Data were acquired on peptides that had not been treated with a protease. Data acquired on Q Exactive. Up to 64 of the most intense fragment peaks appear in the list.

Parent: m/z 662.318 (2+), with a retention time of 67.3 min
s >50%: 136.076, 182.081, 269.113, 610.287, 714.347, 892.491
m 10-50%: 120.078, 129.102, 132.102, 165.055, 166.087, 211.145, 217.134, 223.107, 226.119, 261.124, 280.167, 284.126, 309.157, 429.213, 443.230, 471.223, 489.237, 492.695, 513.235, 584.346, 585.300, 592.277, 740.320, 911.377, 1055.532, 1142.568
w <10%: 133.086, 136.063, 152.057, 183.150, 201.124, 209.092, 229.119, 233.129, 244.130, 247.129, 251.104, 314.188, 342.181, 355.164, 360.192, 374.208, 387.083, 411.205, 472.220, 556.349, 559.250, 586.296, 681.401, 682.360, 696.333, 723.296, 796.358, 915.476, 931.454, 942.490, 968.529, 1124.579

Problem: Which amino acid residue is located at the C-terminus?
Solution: Y (tyrosine).

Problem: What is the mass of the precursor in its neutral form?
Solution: It comes to 1322.621 Da, via (m/z − 1.00728) × 2.

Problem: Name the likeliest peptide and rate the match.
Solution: EPVYPQPPFSY
Confidence: 0.99
Next best: -

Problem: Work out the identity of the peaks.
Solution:
* 182.08 = y1
* 269.11 = y2
* 513.24 = y4
* 610.29 = y5
* 489.24 = b4
* 586.30 = b5
* 714.35 = b6
* 1055.53 = b9
* 1142.57 = b10
* 251.10 = y2-H2O
* 592.28 = y5-H2O
* 209.09 = b2-H2O
* 471.22 = b4-H2O
* 696.33 = b6-H2O
* 226.12 = PQ internal
* 233.13 = YP-CO internal
* 261.12 = YP internal
* 342.18 = PPF internal
* 360.19 = PVY internal
* 429.21 = PPFS internal
* 585.30 = PVYPQ internal
* 682.36 = PVYPQP internal
* 120.08 = F immonium
* 136.08 = Y immonium
Another precursor seems to contribute: IPYPLPPNYSY (2+), giving b2 211.15, b3 374.21, b5 584.35, b6 681.40, y6 740.32, b8 892.49